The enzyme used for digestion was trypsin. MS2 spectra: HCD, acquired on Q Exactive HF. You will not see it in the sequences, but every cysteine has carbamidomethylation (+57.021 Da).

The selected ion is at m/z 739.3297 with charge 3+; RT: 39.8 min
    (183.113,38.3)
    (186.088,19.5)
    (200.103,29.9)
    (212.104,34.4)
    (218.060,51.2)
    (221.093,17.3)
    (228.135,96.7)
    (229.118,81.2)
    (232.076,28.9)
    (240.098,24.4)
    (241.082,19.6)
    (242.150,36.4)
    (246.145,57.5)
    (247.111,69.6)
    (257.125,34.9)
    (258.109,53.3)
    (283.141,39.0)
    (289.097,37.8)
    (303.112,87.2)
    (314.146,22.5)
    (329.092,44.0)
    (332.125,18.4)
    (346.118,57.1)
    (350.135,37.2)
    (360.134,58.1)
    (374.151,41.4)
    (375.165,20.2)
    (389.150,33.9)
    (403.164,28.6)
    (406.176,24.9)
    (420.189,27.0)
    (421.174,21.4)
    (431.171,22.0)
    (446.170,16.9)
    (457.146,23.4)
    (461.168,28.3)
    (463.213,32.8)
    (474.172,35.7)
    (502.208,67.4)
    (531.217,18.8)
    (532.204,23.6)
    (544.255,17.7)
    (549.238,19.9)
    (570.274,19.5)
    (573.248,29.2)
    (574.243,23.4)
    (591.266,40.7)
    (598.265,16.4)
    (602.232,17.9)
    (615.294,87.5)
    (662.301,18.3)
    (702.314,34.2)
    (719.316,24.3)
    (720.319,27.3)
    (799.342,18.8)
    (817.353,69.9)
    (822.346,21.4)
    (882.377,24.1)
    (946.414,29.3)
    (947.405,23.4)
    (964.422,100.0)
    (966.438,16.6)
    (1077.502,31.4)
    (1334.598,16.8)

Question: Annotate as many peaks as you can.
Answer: y2 +QV 246.145, y3 +C 406.176, y7 719.316, y8 +Y 882.377, b3 +AAC 303.112, b4 +A 374.151, b5 +Q 502.208, b6 +L 615.294, b8 +SD 817.353, b9 +F 964.422, b10 +L 1077.502, b12 +QE 1334.598, y2-H2O 228.135, y2-NH3 229.118, y3-NH3 389.150, y4-NH3 446.170, b6-NH3 598.265, b8-H2O 799.342, b9-H2O 946.414, internal-QG 186.088, internal-AQ 200.103, internal-GC 218.060, internal-YG 221.093, internal-AC 232.076, internal-QE-H2O 240.098, internal-QL 242.150, internal-GAQ 257.125, internal-QE 258.109, internal-CQ 289.097, internal-GAQG 314.146, internal-SDF-H2O 332.125, internal-QGC 346.118, internal-SDF 350.135, internal-CAQ 360.134, internal-QEY-H2O 403.164, internal-YGAQ 420.189, internal-QEY 421.174, internal-ACAQ 431.171

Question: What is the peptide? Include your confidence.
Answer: AACAQLSDFLQEYGAQGCQV - almost certain

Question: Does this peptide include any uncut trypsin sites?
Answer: Count: 0.

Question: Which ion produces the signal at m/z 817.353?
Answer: Ion b8 is the peak at m/z 817.353: the first 8 residues (AACAQLSD), charge 1+.

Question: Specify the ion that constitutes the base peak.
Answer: m/z 964.422 = b9; the first 9 residues (AACAQLSDF), charge 1+.

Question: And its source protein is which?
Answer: Uncharacterized protein (C4A, A0A452SGC6, Ursus americanus), residues 1729 to 1748; it is shared, with other genes numbering 1.